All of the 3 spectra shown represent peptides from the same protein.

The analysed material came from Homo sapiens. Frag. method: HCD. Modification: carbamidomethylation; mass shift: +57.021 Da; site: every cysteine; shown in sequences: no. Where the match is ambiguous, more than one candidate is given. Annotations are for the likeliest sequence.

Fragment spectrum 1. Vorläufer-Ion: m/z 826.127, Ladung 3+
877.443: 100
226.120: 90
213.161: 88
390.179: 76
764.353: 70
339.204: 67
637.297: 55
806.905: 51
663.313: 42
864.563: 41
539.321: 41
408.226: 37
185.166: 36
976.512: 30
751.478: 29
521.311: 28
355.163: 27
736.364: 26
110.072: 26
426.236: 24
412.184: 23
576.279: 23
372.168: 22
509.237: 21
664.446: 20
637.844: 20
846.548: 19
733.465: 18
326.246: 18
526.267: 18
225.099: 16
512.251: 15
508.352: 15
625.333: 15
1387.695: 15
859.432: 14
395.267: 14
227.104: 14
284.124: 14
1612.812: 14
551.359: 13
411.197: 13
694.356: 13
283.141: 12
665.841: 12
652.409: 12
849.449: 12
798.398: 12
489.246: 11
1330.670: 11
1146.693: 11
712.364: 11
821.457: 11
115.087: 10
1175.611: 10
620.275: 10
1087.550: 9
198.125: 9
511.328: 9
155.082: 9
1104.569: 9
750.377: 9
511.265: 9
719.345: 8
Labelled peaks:
390.179  y3 +HSF
489.246  y4 +V
576.279  y5 +S
663.313  y6 +S
764.353  y7 +T
877.443  y8 +L
976.512  y9 +V
1104.569  y10 +Q
1330.670  y12 +PE
665.841  y12^2
1387.695  y13 +G
694.356  y13^2
1612.812  y15 +PQ
806.905  y15^2
213.161  b2 +VL
326.246  b3 +L
551.359  b5 +PQ
664.446  b6 +L
751.478  b7 +S
864.563  b8 +L
1146.693  b11 +PQG
372.168  y3-18
859.432  y8-18
1087.550  y10-17
798.398  y15-17^2
733.465  b7-18
846.548  b8-18
185.166  a2
155.082  int(GP)
198.125  int(PQ-28)
225.099  int(HS)
226.120  int(PQ)
227.104  int(PE)
283.141  int(PQG)
284.124  int(GPE)
339.204  int(LPQ)
355.163  int(PEQ)
411.197  int(SSVH)
412.184  int(QGPE)
426.236  int(PQLS)
509.237  int(PQGPE)
539.321  int(PQLSL)
637.297  int(PQGPEQ)
110.072  immonium H
Plausible peptides:
1) VLLPQLSLPQGPEQVLTSSVHSF | high, 99%

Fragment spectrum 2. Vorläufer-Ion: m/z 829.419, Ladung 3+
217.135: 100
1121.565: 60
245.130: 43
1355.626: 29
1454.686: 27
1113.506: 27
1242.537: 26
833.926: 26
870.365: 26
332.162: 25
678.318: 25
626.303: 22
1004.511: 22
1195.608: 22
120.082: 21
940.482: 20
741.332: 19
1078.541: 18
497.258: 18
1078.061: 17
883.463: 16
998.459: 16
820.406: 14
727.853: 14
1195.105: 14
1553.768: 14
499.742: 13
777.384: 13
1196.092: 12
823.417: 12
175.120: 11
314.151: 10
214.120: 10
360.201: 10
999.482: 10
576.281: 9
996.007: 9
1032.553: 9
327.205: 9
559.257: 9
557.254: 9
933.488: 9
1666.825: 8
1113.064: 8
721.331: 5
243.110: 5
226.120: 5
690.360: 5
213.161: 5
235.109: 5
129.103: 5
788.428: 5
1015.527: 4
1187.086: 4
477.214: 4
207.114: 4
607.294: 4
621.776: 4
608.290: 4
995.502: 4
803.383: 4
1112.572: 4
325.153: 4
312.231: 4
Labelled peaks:
175.120  y1 +R
360.201  y3 +NA
497.258  y4 +H
626.303  y5 +E
741.332  y6 +D
870.365  y7 +E
998.459  y8 +K
499.742  y8^2
1113.506  y9 +D
557.254  y9^2
1242.537  y10 +E
621.776  y10^2
1355.626  y11 +L
678.318  y11^2
1454.686  y12 +V
727.853  y12^2
1553.768  y13 +V
777.384  y13^2
1666.825  y14 +L
833.926  y14^2
883.463  y15^2 +V
940.482  y16^2 +N
1004.511  y17^2 +Q
1078.061  y18^2 +F
1121.565  y19^2 +S
1195.105  y20^2 +F
245.130  b2 +PF
332.162  b3 +S
607.294  b5 +FQ
721.331  b6 +N
820.406  b7 +V
933.488  b8 +L
1032.553  b9 +V
995.502  b17^2
608.290  y5-18
996.007  y17-17^2
1112.572  y19-18^2
1113.064  y19-17^2
314.151  b3-18
803.383  b7-17
1015.527  b9-17
217.135  a2
823.417  parent-18^3
207.114  int(FS-28)
213.161  int(VL)
214.120  int(NV)
235.109  int(FS)
243.110  int(QN)
312.231  int(VLV)
327.205  int(NVL)
477.214  int(SFQN)
120.082  immonium F
1195.608  y20^2 isotope
Plausible peptides:
1) PFSFQNVLVVLEDKEDEHNAR | high, 99%

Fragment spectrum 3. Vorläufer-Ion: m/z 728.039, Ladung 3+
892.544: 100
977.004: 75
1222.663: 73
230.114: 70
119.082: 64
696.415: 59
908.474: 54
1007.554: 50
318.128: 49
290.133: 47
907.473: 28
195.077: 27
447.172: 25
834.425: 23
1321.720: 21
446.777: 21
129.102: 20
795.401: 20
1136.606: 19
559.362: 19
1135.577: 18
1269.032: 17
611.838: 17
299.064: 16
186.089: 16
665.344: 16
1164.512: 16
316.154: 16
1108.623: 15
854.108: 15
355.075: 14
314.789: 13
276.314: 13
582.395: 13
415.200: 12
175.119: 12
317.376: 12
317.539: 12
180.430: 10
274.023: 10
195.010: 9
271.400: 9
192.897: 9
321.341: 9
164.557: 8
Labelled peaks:
175.119  y1 +R
559.362  y5
696.415  y6 +H
892.544  y8 +PV
446.777  y8^2
1007.554  y9 +D
1108.623  y10 +T
1222.663  y11 +N
611.838  y11^2
1321.720  y12 +V
977.004  y18^2
230.114  b2 +TQ
415.200  b4 +GQ
186.089  int(QG)
316.154  int(TDV)
Plausible peptides:
1) TQGQTDVMVNTDPVHGLLTR | high, 99%

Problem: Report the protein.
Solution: KN motif and ankyrin repeat domain-containing protein 4 (KANK4, Q5T7N3).

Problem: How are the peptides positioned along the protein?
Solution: PFSFQNVLVVLEDKEDEHNAR (251-271), TQGQTDVMVNTDPVHGLLTR (406-425), VLLPQLSLPQGPEQVLTSSVHSF (472-494).

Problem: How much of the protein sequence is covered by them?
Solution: Out of 995 residues, 64; that is 6%.